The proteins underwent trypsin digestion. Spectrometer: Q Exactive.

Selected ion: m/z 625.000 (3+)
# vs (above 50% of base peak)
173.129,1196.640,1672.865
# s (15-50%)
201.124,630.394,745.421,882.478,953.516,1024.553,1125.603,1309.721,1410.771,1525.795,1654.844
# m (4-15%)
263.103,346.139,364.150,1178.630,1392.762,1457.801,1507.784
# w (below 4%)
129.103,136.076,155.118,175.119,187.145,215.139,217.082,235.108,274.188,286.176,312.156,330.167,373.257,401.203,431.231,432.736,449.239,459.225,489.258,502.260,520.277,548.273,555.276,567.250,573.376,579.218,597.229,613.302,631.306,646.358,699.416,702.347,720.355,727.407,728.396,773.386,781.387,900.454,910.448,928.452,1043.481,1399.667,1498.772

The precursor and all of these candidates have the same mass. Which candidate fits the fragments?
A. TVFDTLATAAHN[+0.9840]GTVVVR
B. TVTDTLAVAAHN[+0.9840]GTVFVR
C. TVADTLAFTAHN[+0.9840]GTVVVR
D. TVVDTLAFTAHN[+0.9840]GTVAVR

TVFDTLATAAHN[+0.9840]GTVVVR, candidate A. Matched b and y ion counts: 16 for A, 4 for B, 10 for C and 4 for D.

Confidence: 0.99
Fragment ions: y16 (1672.865), a2 (173.129), y12 (1196.640), y8 (882.478), y11 (1125.603), y7 (745.421), y9 (953.516), y14 (1410.771), y6 (630.394), y15 (1525.795), y10 (1024.553), y13 (1309.721), b2 (201.124), y16-18 (1654.844), internal FDT (364.150), y15-18 (1507.784), internal FD (263.103), y14-18 (1392.762), internal FDT-18 (346.139), y12-18 (1178.630), y1 (175.119), internal TL (215.139), y7-18 (727.407), internal FD-28 (235.108), internal TL-28 (187.145), internal TLA (286.176), internal DTL-18 (312.156), internal DTL (330.167), y2 (274.188), b12-18(2+) (613.302), y3 (373.257), y5 (573.376), internal DT (217.082), internal DTLA (401.203), y13-18(2+) (646.358), y8-18(2+) (432.736), y7-17 (728.396)